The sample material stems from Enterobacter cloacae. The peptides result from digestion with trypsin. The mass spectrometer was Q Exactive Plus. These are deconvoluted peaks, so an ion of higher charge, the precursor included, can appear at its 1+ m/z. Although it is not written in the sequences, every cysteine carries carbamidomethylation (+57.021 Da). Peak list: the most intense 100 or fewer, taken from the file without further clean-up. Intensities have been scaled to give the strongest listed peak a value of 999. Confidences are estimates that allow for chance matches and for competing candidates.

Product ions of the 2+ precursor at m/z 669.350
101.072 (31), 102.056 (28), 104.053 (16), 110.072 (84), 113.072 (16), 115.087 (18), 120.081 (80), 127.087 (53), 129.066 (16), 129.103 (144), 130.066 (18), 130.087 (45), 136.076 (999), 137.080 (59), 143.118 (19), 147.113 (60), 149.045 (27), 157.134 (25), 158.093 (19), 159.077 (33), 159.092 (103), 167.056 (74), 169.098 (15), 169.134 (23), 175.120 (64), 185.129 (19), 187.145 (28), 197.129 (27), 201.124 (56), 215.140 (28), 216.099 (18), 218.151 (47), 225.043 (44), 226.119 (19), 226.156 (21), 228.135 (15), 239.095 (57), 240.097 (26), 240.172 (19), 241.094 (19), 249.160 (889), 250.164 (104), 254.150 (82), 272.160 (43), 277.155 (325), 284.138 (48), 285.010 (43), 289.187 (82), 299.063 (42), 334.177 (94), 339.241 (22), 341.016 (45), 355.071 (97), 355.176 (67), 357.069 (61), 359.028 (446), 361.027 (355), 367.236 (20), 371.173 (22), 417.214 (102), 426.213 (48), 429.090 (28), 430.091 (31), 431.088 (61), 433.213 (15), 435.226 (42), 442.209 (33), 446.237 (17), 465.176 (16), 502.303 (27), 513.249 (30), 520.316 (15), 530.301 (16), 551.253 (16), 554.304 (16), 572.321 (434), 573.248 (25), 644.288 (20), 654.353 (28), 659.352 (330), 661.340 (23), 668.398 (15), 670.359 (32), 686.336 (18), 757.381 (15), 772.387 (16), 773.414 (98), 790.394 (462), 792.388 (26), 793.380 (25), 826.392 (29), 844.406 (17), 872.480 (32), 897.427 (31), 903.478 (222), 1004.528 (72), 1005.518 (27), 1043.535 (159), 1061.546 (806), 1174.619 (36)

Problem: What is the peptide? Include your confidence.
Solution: YLGTIMSPWAAK
Confidence in the match: 0.99

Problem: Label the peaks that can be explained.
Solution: 104.053 imm. M; 129.103 y1-H2O; 130.087 y1-NH3; 136.076 imm. Y; 137.080 imm. Y isotope; 147.113 y1; 159.077 int(GT); 159.092 imm. W; 187.145 int(TI-CO); 197.129 int(TI-H2O); 201.124 y2-NH3; 215.140 int(TI); 218.151 y2; 249.160 a2; 250.164 a2 isotope; 272.160 y3-NH3; 277.155 b2; 284.138 int(PW); 289.187 y3; 334.177 b3; 355.176 int(PWA); 371.173 int(SPW); 417.214 b4-H2O; 426.213 int(PWAA); 433.213 int(TIMS); 435.226 b4; 442.209 int(SPWA); 530.301 b5-H2O; 572.321 y5; 659.352 y6; 661.340 b6-H2O; 772.387 y7-H2O; 790.394 y7; 903.478 y8; 1004.528 y9; 1043.535 y10-H2O; 1061.546 y10; 1174.619 y11

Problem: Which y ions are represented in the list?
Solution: y1, y2, y3, y5, y6, y7, y8, y9, y10 and y11.

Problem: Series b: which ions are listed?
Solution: b2, b3 and b4.

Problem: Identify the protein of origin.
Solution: Serine/threonine kinase YeaG (WP5S18C02_19360, A0A6S5JWG9), residues 171 to 182 (other genes whose proteins hold it: 7).

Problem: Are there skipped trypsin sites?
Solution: No missed sites.